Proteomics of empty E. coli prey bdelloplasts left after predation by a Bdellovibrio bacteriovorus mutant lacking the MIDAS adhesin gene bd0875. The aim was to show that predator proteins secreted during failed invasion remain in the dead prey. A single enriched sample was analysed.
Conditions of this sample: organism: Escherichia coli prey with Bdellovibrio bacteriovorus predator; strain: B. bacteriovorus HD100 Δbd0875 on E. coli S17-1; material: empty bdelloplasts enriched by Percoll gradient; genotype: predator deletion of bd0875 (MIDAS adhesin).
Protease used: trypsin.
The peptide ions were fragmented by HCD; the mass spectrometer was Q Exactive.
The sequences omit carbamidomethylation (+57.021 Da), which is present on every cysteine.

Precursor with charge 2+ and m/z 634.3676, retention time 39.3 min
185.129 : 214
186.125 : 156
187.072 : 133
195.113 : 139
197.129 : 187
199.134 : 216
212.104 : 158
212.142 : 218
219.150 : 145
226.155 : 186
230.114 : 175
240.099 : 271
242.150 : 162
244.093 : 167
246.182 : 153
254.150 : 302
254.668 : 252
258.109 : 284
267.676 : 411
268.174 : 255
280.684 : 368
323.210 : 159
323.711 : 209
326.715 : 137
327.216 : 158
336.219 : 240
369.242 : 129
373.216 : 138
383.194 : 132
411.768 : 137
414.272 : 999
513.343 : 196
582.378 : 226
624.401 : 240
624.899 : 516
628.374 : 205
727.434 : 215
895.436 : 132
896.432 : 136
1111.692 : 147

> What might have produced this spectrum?
IAGEGLVDVPAVK
How sure: 99%

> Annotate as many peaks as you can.
185.129 b2
240.099 internal AGE-H2O
242.150 b3
244.093 internal GEG
246.182 y2
258.109 internal AGE
383.194 internal DVPA
414.272 y4
513.343 y5
628.374 y6
727.434 y7

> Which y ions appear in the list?
y2, y4, y5, y6 and y7.

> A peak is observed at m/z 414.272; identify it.
The ion at m/z 414.272 is y4, corresponding to the last 4 residues (PAVK), charge 1+.

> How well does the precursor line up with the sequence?
Referenced to the computed m/z of 634.3665, the error is +1.8 ppm.